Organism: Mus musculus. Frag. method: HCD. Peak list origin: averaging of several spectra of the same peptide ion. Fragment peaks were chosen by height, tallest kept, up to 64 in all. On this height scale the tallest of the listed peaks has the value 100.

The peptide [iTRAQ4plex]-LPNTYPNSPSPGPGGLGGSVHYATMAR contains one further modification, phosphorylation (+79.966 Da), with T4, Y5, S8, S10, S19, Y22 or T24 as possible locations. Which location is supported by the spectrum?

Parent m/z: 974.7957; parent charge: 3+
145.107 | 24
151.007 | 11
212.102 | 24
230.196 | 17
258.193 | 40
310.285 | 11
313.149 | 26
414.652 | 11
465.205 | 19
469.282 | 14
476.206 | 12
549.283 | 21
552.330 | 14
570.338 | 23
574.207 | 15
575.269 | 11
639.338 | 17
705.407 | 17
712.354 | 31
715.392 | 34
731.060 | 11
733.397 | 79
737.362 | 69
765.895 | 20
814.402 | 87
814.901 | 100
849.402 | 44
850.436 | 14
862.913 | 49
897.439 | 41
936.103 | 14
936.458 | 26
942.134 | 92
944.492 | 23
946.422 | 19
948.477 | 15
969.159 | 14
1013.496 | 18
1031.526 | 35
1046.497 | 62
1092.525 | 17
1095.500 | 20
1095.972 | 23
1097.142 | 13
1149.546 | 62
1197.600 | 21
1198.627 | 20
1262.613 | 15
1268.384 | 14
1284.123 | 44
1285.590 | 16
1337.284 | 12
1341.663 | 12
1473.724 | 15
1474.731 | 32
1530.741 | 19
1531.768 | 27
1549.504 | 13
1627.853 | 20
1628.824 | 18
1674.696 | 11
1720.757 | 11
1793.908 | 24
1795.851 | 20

S10 accounts for y19++ at 946.422 and b8 at 1031.526, which S8 cannot do. The assignment to S10 agrees with b5 at 733.397, b7 at 944.492 and b8 at 1031.526, while the assignment to Y5 does not. Localization to S10 is in line with b4 at 570.338, b5 at 733.397 and b8 at 1031.526; localization to T4 is not. site: S10 | peptide: [iTRAQ4plex]-LPNTYPNSPS[Phospho]PGPGGLGGSVHYATMAR.

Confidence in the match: confident
Fragment ions: y5 (549.283), y6 (712.354), y7 (849.402), y8 (948.477), y10 (1092.525), y11 (1149.546), y11++ (575.269), y12 (1262.613), y15 (1473.724), y15++ (737.362), y16 (1530.741), y16++ (765.895), y17++ (814.402), y19++ (946.422), y22++ (1095.500), b1 (258.193), b3 (469.282), b4 (570.338), b5 (733.397), b7 (944.492), b8 (1031.526), y19-H3PO4 (1793.908), y19-H3PO4++ (897.439), y22-H3PO4++ (1046.497), y26-H3PO4++ (1284.123), b4-H2O (552.330), b5-H2O (715.392), b8-H2O (1013.496), b10-H3PO4 (1197.600), a1 (230.196), a5 (705.407), p-H3PO4+++ (942.134), internal PN (212.102), internal PNT (313.149), internal PNTY (476.206), whole tag (145.107), y17++ 13C (814.901), y16 13C (1531.768)